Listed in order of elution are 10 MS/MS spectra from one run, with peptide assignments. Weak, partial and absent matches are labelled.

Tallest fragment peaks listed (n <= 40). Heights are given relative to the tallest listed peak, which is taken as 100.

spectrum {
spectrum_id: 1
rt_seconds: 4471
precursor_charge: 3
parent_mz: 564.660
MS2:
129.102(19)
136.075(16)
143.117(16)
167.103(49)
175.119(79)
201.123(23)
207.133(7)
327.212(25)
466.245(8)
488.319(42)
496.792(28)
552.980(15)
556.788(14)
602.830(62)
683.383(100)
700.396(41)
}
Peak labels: y1 +R at 175.119; y4 +LTV at 488.319; y6 +PD at 700.396; y13^2 at 683.383; b3 +GLR at 327.212; b10^2 at 496.792; b12^2 +PD at 602.830; a2 at 143.117; TV internal at 201.123
Peptide: GLRPVQGGARPDLTVR, probability 90%
Monoisotopic mass: 1690.9591 Da
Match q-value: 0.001
Protein match: Lipoprotein (PP_0576, Q88QB8)
Taxon: Pseudomonas putida

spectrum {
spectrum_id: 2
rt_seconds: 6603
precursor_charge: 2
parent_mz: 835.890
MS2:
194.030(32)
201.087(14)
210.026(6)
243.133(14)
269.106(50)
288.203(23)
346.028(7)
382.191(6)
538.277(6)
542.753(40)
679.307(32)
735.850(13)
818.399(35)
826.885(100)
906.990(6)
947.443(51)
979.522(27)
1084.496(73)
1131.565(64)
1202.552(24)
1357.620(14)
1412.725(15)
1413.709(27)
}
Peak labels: y7 at 818.399; y8 +E at 947.443; y9 +H at 1084.496; y9^2 at 542.753; y11 +SW at 1357.620; y11^2 at 679.307; y12^2 +L at 735.850; b2 +EA at 201.087; prec-H2O^2 at 826.885; LE internal at 243.133
Peptide: EALSWHENLEETGR, probability 90%
Monoisotopic mass: 1669.7696 Da
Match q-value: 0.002
Protein match: Propionyl-CoA:succinate CoA transferase (scpC, Q88RH5)
Taxon: Pseudomonas putida

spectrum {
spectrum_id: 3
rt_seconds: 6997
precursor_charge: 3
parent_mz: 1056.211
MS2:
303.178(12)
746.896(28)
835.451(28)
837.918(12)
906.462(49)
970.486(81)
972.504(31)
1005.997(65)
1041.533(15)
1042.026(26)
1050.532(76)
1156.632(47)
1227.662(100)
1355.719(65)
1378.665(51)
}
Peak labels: y2 +QR at 303.178; y8 at 972.504; y10 +AI at 1156.632; y11 +A at 1227.662; y12 +Q at 1355.719; y13^2 +H at 746.896; b15^2 at 837.918; b16^2 +H at 906.462; b17^2 +Q at 970.486; b18^2 +A at 1005.997; b19^2 +A at 1041.533; prec-NH3^3 at 1050.532; b19^2+i at 1042.026
Peptide: LGIKPEAREEHADEVHQAAIEQALVEQR, probability 90%
Monoisotopic mass: 3165.6167 Da
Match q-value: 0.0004
Protein match: Biotin synthase (bioB, Q88QX2)
Taxon: Pseudomonas putida

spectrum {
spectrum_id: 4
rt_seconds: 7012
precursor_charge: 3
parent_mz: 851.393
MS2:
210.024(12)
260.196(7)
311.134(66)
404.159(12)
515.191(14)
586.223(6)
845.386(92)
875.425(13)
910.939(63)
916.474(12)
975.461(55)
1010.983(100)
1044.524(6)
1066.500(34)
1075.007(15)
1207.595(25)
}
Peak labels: y2 +LK at 260.196; y8 at 916.474; y9 +Q at 1044.524; y10 +Y at 1207.595; y15^2 at 875.425; y16^2 +A at 910.939; y17^2 +E at 975.461; y18^2 +A at 1010.983; y19^2 +Q at 1075.007; b4 at 404.159; y19-NH3^2 at 1066.500; b5-NH3 at 515.191; b6-NH3 at 586.223; prec-H2O^3 at 845.386
Peptide: QGSMQAEADEANLYQAENRGELK, probability 90%
Monoisotopic mass: 2551.1609 Da
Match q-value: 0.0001
Protein match: LPS-assembly protein LptD (lptD, A5VXJ8)
Taxon: Pseudomonas putida

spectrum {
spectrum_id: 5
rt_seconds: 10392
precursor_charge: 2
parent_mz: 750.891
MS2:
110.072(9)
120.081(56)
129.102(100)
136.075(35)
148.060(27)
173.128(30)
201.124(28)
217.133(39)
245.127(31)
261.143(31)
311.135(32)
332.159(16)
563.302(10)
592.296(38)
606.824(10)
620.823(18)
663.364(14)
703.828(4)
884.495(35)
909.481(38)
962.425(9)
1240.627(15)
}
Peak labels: y1 +E at 148.060; y2 +I at 261.143; y5 +PFS at 592.296; b7 at 909.481; b10 +PFS at 1240.627; b10^2 at 620.823; SI-CO internal at 173.128; SI internal at 201.124; FP-CO internal at 217.133; FP internal at 245.127; PFS internal at 332.159; imm(F) at 120.081; imm(Y) at 136.075
Peptide: KINDKYFPFSIE, probability 90%
Monoisotopic mass: 1499.7660 Da
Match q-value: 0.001
Protein match: L-arginine ABC transporter-periplasmic binding subunit (artJ, Q88R52)
Taxon: Pseudomonas putida

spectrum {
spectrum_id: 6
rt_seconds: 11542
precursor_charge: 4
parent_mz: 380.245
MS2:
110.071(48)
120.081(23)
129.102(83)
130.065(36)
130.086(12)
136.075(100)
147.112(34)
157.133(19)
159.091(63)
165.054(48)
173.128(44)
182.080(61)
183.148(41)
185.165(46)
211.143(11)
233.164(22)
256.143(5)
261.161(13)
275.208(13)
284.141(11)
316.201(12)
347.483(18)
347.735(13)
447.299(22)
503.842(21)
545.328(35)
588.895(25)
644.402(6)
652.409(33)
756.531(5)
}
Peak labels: y1 +K at 147.112; y2 +K at 275.208; y7 at 756.531; y8^2 +H at 447.299; y9^2 +L at 503.842; y11^2 +AV at 588.895; y13^4 +PL at 347.483; y1-H2O at 129.102; y1-NH3 at 130.086; imm(H) at 110.071; y13^4+i at 347.735
Peptide: MPLAVLHALALIKK, probability 45% or MPIAVLHALALIKK, probability 45%
The sequence fits with Ile and with Leu.

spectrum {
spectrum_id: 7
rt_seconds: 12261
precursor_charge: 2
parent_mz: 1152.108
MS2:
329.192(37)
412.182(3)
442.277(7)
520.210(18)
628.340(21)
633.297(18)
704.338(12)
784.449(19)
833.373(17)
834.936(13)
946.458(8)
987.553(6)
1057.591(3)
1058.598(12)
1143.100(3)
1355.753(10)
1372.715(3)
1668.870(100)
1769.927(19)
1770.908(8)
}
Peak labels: y3 +PGR at 329.192; y4 +I at 442.277; y6 +GE at 628.340; y9 +FLV at 987.553; y10 +A at 1058.598; y13 +DQA at 1372.715; y16 +PQA at 1668.870; y16^2 at 834.936; y17 +T at 1769.927; prec-H2O^2 at 1143.100; PQAD internal at 412.182
Peptide: AVSYLTPQADQAAFLVGEIPGR, probability 90%
Monoisotopic mass: 2302.1957 Da
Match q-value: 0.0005
Protein match: Uncharacterized protein (PP_1246, Q88NG3)
Taxon: Pseudomonas putida

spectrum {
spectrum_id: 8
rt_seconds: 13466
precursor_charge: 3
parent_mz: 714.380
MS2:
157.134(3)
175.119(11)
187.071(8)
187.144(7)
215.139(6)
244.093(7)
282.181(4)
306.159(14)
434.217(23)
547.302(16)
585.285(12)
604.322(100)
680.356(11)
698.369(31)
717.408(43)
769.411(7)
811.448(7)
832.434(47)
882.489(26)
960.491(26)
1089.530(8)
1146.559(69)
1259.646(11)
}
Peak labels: y1 +R at 175.119; y2 +M at 306.159; y3 +Q at 434.217; y4 +L at 547.302; y5 +G at 604.322; y6 +L at 717.408; y7 +D at 832.434; y8 +Q at 960.491; y9 +E at 1089.530; y10 +G at 1146.559; y11 +I at 1259.646; b2 +LT at 215.139; b6 at 585.285; b7 +I at 698.369; b8 +L at 811.448; b9 +A at 882.489; b7-H2O at 680.356; a2 at 187.144; GE internal at 187.071; QD internal at 244.093; PAI internal at 282.181
Peptide: LTDSPAILAIGEQDLGLQMR, probability 99%
Monoisotopic mass: 2140.1198 Da
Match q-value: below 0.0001
Protein match: Chaperone protein HtpG (htpG, Q88FB9)
Taxon: Pseudomonas putida

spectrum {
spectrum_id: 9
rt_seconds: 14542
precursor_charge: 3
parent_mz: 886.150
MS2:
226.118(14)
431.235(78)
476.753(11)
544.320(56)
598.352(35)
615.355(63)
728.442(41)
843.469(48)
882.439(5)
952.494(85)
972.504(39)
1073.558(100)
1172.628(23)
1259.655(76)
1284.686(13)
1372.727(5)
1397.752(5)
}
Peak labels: y4 at 431.235; y5 +L at 544.320; y6 +A at 615.355; y7 +L at 728.442; y8 +D at 843.469; y9 +E at 972.504; y10 +T at 1073.558; y11 +V at 1172.628; y12 +S at 1259.655; y13 +I at 1372.727; b5 at 598.352; b11 at 1284.686; b12 +I at 1397.752; PQ internal at 226.118
Peptide: IKQLDPQINSFISVTEDLALGQAR, probability 90%
Monoisotopic mass: 2655.4232 Da
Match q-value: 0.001
Protein match: Glutamyl-tRNA(Gln) amidotransferase subunit A (gatA, Q88PB9)
Taxon: Pseudomonas putida

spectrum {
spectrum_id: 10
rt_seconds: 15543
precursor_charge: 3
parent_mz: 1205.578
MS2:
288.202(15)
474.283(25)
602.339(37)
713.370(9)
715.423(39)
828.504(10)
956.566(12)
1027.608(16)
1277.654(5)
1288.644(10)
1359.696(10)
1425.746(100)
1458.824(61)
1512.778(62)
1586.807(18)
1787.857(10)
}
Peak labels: y2 +LR at 288.202; y3 +W at 474.283; y4 +Q at 602.339; y5 +I at 715.423; y6 +I at 828.504; y7 +Q at 956.566; y8 +A at 1027.608; y12 at 1425.746; y12^2 at 713.370; y13 +S at 1512.778; y16 +GSM at 1787.857
Peptide: LANNYPLDVLYFADSMGSMSPDDAAQIIQWLR, probability 90%
Monoisotopic mass: 3613.7221 Da
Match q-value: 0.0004
Protein match: Aldolase/synthase (PP_1791, Q88LY5)
Taxon: Pseudomonas putida

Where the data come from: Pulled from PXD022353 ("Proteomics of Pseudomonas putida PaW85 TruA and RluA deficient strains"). Sample origin: Pseudomonas putida KT2440. Recorded for this sample: strain: PaW85 (KT2440 isogenic); material: whole cells; genotype: wild type; medium: M9 glucose + casamino acids; time: mid-log phase. Digestion enzyme: trypsin. The instrument in this experiment was LTQ Orbitrap XL.